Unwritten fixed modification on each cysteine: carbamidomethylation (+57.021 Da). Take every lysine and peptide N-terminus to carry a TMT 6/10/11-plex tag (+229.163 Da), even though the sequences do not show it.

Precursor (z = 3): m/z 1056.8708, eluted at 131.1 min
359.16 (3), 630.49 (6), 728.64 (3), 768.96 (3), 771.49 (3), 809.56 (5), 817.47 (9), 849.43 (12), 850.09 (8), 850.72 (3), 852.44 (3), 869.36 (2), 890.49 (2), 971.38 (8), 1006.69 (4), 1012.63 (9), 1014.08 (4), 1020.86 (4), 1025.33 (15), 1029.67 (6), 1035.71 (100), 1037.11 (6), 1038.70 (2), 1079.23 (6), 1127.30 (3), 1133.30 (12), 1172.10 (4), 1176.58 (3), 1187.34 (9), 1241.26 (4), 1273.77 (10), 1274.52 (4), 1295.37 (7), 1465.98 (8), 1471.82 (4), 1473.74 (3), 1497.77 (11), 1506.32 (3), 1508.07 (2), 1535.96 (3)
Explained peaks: 817.47 y12++ | 359.16 b1 +E | 852.44 b6 | 1133.30 b20++ | 1497.77 b24++
Proposed peptide: EATSM[Oxidation]SAEAILADSTADLIEQEKDR 0.60
Precursor neutral mass: 3167.591 Da

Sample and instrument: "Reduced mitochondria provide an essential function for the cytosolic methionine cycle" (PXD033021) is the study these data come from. Organism(s): Paratrimastix pyriformis. Recorded for this sample: material: cells; tmt channels: differential centrifugation subcellular fractions (LOPIT). For digestion, trypsin was used. These are CID spectra acquired on Orbitrap Fusion. Fragment tolerance: 0.5 m/z.